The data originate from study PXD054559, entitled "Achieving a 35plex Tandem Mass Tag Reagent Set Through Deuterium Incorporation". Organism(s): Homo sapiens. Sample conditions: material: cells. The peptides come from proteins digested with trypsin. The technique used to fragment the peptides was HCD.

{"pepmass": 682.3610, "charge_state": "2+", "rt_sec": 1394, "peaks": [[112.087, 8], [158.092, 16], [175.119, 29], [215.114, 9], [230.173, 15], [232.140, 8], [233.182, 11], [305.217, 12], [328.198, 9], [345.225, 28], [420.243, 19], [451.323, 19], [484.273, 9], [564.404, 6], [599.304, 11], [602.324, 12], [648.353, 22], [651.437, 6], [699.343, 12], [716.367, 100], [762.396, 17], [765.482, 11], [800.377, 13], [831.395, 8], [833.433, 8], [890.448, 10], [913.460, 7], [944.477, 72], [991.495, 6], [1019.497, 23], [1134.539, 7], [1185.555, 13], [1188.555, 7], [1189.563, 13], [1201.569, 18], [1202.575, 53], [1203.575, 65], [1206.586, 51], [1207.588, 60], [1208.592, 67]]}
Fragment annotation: 175.119 = y1 +R; 232.140 = y2 +G; 345.225 = y3 +L; 602.324 = y6 +AGE; 716.367 = y7 +N; 831.395 = y8 +D; 944.477 = y9 +L; 420.243 = b1 +[TMTpro]-D; 648.353 = b3 +LD; 762.396 = b4 +N; 833.433 = b5 +A; 890.448 = b6 +G; 1019.497 = b7 +E; 158.092 = y1-17; 215.114 = y2-17; 328.198 = y3-17; 699.343 = y7-17; 991.495 = a7; 112.087 = imm. R-17; 305.217 = tag ion
Candidate: [TMTpro]-DLDNAGELGR
Estimated probability: 99%
Modifications: a TMTpro tag on the N-terminus
Molecular formula: C50[13C]7H95N15[15N]2O21
Calculated mass: 1362.7064 Da
Matched intensity: 48%
Neutral mass: 1362.707 Da